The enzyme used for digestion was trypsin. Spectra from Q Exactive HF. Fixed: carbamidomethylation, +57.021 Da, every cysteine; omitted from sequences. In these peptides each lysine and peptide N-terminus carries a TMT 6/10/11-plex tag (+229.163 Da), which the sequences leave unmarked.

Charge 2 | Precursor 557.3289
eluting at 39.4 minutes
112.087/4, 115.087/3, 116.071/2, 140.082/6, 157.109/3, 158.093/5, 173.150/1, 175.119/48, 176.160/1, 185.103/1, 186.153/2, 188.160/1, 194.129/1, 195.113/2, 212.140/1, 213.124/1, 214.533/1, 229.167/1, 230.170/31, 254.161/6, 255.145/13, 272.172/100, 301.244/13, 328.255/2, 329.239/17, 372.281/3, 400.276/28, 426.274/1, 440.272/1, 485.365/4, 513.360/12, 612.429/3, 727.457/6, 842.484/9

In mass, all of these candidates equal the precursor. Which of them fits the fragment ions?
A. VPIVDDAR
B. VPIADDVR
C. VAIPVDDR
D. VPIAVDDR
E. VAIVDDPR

It is E, VAIVDDPR.

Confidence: secure
Peak labels: 272.172 = y2, 175.119 = y1, 230.170 = cleaved tag, 400.276 = b2, 329.239 = b1, 301.244 = a1, 255.145 = y2-NH3, 513.360 = b3, 842.484 = b6, 254.161 = y2-H2O, 727.457 = b5, 158.093 = y1-NH3, 485.365 = a3, 112.087 = immonium R-NH3, 372.281 = a2, 612.429 = b4, 157.109 = y1-H2O